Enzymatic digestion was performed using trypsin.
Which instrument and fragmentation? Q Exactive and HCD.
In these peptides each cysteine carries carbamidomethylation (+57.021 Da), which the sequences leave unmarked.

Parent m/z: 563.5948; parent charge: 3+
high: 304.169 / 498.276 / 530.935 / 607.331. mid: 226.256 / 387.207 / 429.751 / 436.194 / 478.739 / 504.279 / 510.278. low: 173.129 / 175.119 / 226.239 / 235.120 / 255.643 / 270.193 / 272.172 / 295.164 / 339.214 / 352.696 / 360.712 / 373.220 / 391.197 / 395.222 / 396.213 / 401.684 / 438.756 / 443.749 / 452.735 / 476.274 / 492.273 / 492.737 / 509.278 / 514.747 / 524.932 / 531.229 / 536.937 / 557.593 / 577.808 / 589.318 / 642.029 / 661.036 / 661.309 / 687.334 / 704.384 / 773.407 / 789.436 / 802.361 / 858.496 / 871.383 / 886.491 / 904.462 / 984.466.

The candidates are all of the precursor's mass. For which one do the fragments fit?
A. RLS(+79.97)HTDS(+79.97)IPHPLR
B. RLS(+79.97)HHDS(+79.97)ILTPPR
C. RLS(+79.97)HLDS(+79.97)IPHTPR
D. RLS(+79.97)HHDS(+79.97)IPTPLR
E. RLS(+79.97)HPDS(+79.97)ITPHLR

C
In terms of matched b and y ions, the counts are 2 for A, 3 for B, 12 for C, 2 for D and 2 for E.

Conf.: 99%
Fragment ions:
y1+ 175.119
y2+ 272.172
y3+ 373.220
y4+ 510.278
y4++ 255.643
y5+ 607.331
y5++ 304.169
y6++ 360.712
b2+ 270.193
b5+ 687.334
b6+ 802.361
b6++ 401.684
y4-H2O+ 492.273
y5-H2O+ 589.318
y5-H2O++ 295.164
y7-H3PO4+ 789.436
y7-H3PO4++ 395.222
y8-H3PO4+ 904.462
y8-H3PO4++ 452.735
y9-H3PO4++ 509.278
y10-H3PO4++ 577.808
y11-H3PO4++ 661.309
b3-H3PO4+ 339.214
b4-H3PO4+ 476.274
b6-H3PO4+ 704.384
b6-H3PO4++ 352.696
b7-H3PO4+ 871.383
b7-H3PO4++ 436.194
b8-H3PO4+ 984.466
b8-H3PO4++ 492.737
precursor-H3PO4+++ 530.935
precursor-H2O+++ 557.593
int PH 235.120